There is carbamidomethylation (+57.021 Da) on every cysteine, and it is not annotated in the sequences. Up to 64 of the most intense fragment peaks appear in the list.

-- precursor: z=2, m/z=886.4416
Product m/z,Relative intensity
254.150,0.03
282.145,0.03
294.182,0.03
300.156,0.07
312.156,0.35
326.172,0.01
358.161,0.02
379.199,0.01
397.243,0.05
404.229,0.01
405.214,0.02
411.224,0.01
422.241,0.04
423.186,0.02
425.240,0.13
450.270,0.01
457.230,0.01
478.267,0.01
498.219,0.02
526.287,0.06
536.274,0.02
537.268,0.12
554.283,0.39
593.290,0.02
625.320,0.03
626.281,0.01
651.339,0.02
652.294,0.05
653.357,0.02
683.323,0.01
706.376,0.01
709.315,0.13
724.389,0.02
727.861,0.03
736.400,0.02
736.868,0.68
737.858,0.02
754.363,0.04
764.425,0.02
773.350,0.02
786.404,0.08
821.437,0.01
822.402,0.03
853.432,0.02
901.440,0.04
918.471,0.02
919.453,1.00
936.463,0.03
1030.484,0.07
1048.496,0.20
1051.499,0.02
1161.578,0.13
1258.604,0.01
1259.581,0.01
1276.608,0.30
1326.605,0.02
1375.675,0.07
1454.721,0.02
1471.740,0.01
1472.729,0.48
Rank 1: EAVPVDLEPLGN[Deamidated]DQFK [very strong]
PTMs: deamidation on N12
Calculated mass: 1770.8676 Da
Intensity explained: 90%
Bond coverage: 13 of 15
Source protein: Biotin/lipoic acid binding domain protein (MXAN_1110, Q1DDA3)
Neutral mass: 1770.869 Da
Peak annotations: 294.182 (y2 +FK), 422.241 (y3 +Q), 537.268 (y4 +D), 652.294 (y5 +N[Deamidated]), 709.315 (y6 +G), 822.402 (y7 +L), 919.453 (y8 +P), 1048.496 (y9 +E), 1161.578 (y10 +L), 1276.608 (y11 +D), 1375.675 (y12 +V), 1472.729 (y13 +P), 736.868 (y13++), 786.404 (y14++ +V), 300.156 (b3 +EAV), 724.389 (b7), 853.432 (b8 +E), 404.229 (y3-H2O), 405.214 (y3-NH3), 901.440 (y8-H2O), 1030.484 (y9-H2O), 1258.604 (y11-H2O), 1259.581 (y11-NH3), 1454.721 (y13-H2O), 727.861 (y13-H2O++), 282.145 (b3-H2O), 379.199 (b4-H2O), 478.267 (b5-H2O), 593.290 (b6-H2O), 706.376 (b7-H2O), 312.156 (internal PVD), 358.161 (internal DLE), 411.224 (internal VPVD), 425.240 (internal PVDL), 457.230 (internal VDLE), 498.219 (internal PLGN[Deamidated]D), 554.283 (internal PVDLE), 626.281 (internal PLGN[Deamidated]DQ), 651.339 (internal PVDLEP)

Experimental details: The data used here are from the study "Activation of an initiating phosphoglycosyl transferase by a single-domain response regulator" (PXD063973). Source organism: Myxococcus xanthus DK 1622. The enzyme used for digestion was trypsin. Instrument: Orbitrap Exploris 480, HCD.